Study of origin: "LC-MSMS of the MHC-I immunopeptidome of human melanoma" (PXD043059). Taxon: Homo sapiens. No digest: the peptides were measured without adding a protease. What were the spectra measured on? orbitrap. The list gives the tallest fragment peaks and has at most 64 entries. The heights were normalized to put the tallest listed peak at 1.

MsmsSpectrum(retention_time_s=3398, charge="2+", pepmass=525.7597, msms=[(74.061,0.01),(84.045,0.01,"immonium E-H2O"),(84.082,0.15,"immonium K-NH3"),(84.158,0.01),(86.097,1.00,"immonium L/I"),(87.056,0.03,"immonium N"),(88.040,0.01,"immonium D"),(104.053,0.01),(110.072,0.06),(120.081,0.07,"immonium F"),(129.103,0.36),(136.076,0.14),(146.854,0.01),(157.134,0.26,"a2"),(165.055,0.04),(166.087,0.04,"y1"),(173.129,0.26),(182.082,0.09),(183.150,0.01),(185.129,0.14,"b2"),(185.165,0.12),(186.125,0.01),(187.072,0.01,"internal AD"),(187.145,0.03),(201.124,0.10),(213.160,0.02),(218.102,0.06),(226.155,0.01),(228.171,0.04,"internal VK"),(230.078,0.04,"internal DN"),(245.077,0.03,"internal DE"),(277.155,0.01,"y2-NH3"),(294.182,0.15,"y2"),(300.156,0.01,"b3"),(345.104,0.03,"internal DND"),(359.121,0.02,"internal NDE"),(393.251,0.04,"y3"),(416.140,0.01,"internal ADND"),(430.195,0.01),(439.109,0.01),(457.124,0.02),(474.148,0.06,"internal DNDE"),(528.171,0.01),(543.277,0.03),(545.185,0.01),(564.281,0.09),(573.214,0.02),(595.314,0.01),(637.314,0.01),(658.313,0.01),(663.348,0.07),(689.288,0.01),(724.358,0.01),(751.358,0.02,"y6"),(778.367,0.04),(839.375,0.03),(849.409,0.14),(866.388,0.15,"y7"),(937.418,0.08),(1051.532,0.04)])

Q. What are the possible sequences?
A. LADNDEVKF (confidence 0.99)

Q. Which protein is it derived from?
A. E3 ubiquitin-protein ligase Jade-2 (JADE2, Q9NQC1), residues 349 to 357.

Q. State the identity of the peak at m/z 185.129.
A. m/z 185.129 is b2: the first 2 residues (LA), charge 1+.

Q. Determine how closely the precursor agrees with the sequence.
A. The error is +1.8 ppm, given a calculated m/z of 525.7587.